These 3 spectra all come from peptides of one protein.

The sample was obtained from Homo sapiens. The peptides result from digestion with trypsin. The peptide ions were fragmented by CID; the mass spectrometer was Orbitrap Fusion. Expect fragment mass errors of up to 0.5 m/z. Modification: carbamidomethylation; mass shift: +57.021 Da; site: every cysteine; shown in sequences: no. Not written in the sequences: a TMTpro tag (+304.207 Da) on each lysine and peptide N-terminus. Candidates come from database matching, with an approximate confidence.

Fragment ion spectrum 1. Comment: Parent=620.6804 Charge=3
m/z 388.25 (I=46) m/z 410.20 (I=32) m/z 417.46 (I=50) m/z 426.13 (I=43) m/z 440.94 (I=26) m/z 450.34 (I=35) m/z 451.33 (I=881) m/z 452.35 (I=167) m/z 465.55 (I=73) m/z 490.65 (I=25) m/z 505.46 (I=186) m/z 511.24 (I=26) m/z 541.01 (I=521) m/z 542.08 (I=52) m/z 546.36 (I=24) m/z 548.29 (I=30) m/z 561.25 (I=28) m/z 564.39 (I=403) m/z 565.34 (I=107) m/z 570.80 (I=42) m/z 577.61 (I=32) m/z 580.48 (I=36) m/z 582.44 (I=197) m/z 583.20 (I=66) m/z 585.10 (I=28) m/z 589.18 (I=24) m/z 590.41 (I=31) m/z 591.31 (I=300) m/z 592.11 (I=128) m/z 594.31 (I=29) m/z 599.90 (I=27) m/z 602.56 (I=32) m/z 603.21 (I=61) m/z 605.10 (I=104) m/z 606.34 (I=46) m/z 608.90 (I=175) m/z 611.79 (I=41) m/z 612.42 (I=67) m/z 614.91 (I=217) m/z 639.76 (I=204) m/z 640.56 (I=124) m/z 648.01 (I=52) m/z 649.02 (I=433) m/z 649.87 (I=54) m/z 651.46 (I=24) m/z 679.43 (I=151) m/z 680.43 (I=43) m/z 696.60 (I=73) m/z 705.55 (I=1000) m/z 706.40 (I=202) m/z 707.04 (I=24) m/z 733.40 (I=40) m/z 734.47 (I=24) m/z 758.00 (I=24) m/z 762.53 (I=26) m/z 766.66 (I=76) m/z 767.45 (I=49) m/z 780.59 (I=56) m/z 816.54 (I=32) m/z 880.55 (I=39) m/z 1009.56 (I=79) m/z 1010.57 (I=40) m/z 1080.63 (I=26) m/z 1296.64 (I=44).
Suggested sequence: ALEDFEATDLK - very high, 99%
What each peak is: 451.33 -> y1; 452.35 -> y1 isotope; 505.46 -> b6²⁺; 541.01 -> b7²⁺; 546.36 -> y2-H2O; 564.39 -> y2; 565.34 -> y2 isotope; 582.44 -> b8-H2O²⁺; 590.41 -> a3; 591.31 -> b8²⁺; 614.91 -> prec-H2O³⁺; 639.76 -> b9-H2O²⁺; 649.02 -> b9²⁺; 679.43 -> y3; 680.43 -> y3 isotope; 705.55 -> b10²⁺; 733.40 -> b4; 734.47 -> b4 isotope; 762.53 -> y4-H2O; 780.59 -> y4; 880.55 -> b5; 1009.56 -> b6; 1010.57 -> b6 isotope; 1080.63 -> b7; 1296.64 -> b9

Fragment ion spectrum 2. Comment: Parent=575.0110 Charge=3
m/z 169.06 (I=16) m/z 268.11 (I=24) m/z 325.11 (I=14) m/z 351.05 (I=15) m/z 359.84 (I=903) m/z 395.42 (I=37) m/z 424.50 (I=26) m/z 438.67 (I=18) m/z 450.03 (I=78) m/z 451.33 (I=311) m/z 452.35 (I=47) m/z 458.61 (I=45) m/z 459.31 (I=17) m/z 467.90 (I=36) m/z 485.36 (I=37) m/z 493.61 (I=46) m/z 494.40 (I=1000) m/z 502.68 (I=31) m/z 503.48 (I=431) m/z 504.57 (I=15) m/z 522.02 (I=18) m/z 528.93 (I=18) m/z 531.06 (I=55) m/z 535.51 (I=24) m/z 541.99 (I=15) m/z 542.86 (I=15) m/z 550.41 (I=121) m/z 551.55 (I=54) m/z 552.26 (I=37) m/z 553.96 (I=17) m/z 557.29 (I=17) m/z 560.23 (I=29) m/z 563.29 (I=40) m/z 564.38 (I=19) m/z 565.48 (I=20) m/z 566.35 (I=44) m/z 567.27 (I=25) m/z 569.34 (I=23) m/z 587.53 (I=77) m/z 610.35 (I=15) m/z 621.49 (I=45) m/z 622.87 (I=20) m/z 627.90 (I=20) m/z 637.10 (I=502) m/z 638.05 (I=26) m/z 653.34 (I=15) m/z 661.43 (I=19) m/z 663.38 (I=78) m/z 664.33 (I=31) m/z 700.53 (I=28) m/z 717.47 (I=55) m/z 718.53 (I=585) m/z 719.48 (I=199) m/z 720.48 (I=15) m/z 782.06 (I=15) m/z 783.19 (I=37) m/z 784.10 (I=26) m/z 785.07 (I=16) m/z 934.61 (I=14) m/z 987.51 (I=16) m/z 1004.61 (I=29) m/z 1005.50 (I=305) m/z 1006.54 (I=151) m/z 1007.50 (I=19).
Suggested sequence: ASSLPSSAPAVK - very high, 99%
What each peak is: 359.84 -> y4²⁺; 395.42 -> y5²⁺; 424.50 -> b6²⁺; 451.33 -> y1; 452.35 -> y1 isotope; 467.90 -> b7²⁺; 494.40 -> b8-H2O²⁺; 503.48 -> b8²⁺; 531.06 -> y8²⁺; 550.41 -> y2; 551.55 -> y2 isotope; 621.49 -> y3; 637.10 -> b11²⁺; 663.38 -> b4; 664.33 -> b4 isotope; 700.53 -> y4-H2O; 718.53 -> y4; 719.48 -> y4 isotope; 1005.50 -> b8; 1006.54 -> b8 isotope

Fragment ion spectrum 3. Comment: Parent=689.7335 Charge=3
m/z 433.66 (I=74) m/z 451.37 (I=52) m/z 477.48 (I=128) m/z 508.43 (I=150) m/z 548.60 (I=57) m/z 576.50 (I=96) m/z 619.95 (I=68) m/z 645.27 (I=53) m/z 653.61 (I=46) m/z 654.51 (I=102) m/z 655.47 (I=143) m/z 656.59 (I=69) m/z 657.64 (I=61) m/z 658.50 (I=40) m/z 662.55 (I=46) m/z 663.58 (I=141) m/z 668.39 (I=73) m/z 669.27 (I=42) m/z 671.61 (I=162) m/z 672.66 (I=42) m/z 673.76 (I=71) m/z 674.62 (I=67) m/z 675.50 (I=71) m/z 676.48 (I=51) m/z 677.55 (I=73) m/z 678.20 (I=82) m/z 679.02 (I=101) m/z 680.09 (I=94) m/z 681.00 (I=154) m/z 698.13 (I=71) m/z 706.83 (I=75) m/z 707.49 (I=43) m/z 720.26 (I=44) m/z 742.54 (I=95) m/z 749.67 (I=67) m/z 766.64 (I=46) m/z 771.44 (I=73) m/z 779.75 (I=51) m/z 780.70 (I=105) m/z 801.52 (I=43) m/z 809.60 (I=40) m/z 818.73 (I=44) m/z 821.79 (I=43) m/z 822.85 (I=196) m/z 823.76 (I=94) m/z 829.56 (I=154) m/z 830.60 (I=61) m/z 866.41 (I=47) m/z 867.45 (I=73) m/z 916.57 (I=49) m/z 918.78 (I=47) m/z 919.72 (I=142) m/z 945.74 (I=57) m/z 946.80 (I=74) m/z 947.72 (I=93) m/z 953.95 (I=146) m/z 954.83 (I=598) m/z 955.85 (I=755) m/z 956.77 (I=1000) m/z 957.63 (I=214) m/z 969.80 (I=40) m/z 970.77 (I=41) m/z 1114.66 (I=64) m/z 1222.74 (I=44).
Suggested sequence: KESPTSSSFGK - very high, 99%
What each peak is: 451.37 -> y1; 477.48 -> b3²⁺; 508.43 -> y2; 576.50 -> b5²⁺; 619.95 -> b6²⁺; 654.51 -> b7-H2O²⁺; 655.47 -> y3; 656.59 -> y3 isotope; 663.58 -> b7²⁺; 742.54 -> y4; 780.70 -> b9²⁺; 829.56 -> y5; 830.60 -> y5 isotope; 916.57 -> y6; 1114.66 -> y8

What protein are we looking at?
Zinc finger protein 318 (ZNF318, Q5VUA4).